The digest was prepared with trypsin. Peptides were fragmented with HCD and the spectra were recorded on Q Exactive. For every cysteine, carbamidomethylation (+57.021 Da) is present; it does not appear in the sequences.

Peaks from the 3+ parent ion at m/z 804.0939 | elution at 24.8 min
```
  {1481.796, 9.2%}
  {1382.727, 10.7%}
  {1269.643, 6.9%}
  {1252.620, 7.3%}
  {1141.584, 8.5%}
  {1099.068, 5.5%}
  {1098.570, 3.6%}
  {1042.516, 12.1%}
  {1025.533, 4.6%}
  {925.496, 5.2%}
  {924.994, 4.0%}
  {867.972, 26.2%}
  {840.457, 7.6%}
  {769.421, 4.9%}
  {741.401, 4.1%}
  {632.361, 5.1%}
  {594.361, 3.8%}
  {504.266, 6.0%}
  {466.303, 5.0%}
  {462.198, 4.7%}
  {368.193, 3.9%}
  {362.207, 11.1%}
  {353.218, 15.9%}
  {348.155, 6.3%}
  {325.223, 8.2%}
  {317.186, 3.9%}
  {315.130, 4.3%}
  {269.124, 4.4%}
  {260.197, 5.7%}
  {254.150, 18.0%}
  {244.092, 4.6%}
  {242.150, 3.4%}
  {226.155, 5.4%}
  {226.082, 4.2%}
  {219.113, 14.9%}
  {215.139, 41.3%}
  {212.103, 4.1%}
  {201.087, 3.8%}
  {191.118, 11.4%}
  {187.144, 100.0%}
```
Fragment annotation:
m/z 260.20: y2
m/z 504.27: y4
m/z 632.36: y5
m/z 769.42: y6
m/z 840.46: y7
m/z 1042.52: y9
m/z 1141.58: y10
m/z 1269.64: y11
m/z 1382.73: y12
m/z 1481.80: y13
m/z 741.40: y13++
m/z 867.97: y16++
m/z 924.99: y17++
m/z 1098.57: y20++
m/z 215.14: b2
m/z 362.21: b3
m/z 1252.62: y11-NH3
m/z 187.14: a2
m/z 191.12: internal-FA-CO
m/z 201.09: internal-AE
m/z 212.10: internal-NP
m/z 219.11: internal-FA
m/z 226.08: internal-EN-H2O
m/z 242.15: internal-IQ
m/z 244.09: internal-EN
m/z 254.15: internal-PGV
m/z 269.12: internal-NPG
m/z 315.13: internal-AEN
m/z 348.16: internal-FAE
m/z 353.22: internal-PGVV
m/z 368.19: internal-NPGV
m/z 462.20: internal-FAEN
m/z 466.30: internal-PGVVI
m/z 594.36: internal-PGVVIQ
m/z 925.50: y17++ isotope
m/z 1099.07: y20++ isotope
First choice: TLFAENPGVVIQVSDAHKDELK - high, 99%
Calculated monoisotopic mass: 2409.2540 Da
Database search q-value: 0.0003